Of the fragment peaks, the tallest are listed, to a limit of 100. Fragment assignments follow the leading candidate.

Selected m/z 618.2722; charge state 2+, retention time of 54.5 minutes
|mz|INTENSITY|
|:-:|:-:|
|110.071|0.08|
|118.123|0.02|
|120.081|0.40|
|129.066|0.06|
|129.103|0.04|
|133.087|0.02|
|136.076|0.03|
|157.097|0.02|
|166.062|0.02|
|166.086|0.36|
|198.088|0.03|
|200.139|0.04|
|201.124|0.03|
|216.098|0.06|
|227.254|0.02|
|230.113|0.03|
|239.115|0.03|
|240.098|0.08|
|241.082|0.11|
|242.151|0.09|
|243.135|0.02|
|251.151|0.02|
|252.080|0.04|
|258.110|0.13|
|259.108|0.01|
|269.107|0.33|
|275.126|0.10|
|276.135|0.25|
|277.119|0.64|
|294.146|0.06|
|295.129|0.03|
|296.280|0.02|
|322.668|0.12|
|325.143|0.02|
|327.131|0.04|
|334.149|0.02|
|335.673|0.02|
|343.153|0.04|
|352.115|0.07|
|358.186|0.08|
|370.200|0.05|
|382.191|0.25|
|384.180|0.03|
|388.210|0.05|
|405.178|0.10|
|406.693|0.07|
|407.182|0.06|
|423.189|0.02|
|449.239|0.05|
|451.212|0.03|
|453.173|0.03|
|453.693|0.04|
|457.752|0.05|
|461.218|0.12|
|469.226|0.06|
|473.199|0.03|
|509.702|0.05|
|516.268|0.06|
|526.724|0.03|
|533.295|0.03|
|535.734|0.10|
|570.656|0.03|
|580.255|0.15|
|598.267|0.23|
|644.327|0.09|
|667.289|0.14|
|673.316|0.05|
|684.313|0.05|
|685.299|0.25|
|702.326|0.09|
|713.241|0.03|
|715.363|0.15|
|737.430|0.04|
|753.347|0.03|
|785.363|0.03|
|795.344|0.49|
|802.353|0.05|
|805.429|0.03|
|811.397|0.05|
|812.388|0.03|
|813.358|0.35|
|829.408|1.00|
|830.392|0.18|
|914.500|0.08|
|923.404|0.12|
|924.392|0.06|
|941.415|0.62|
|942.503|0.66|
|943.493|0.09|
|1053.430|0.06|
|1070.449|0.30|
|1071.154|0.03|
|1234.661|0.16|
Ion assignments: y2-H2O at 277.119; b8 at 941.415; b7-H2O at 795.344; Imm-F at 120.081; y1 at 166.086; b7 at 813.358; b2 at 269.107; b9 at 1070.449; b3 at 382.191; b6 at 685.299; b5 at 598.267; b5-H2O at 580.255; b6-H2O at 667.289; int QE at 258.110; b8-H2O at 923.404; b9^2 at 535.734; y3-H2O at 405.178; int QE-H2O at 240.098; Imm-H at 110.071; b9-NH3 at 1053.430; int SQ at 216.098; b7^2 at 407.182; b8-NH3 at 924.392; b4 at 469.226; b6^2 at 343.153; b4-H2O at 451.212; b9-H2O^2 at 526.724; int ESQQ at 473.199; a7 at 785.363; int SQ-H2O at 198.088; int IS at 201.124; int QE-CO at 230.113; y2 at 295.129; b6-H2O^2 at 334.149; int HI at 251.151; y3 at 423.189
Sequence: MHISESQQEF
ID confidence: 99%
Competing matches: -
Mods: none
Calculated monoisotopic mass: 1234.5288 Da
Error: +0.8 ppm
Explained intensity: 54%
Bond coverage: 8 of 9
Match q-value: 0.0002
Protein match: Uncharacterized protein C1orf21 (C1orf21, Q9H246)
Location: 90-99
Protein's organism: Homo sapiens
Residues whose order the peaks leave open: M1-H2

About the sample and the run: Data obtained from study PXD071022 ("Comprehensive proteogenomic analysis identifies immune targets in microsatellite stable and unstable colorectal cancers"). Sample source (organism): Homo sapiens. Conditions of this sample: material: primary tumor tissue (colon); clinical group: colorectal adenocarcinoma; extract: HLA class I peptides (W6/32 immunoprecipitation). Digestion enzyme: none used. Analysis was carried out on Orbitrap Ascend.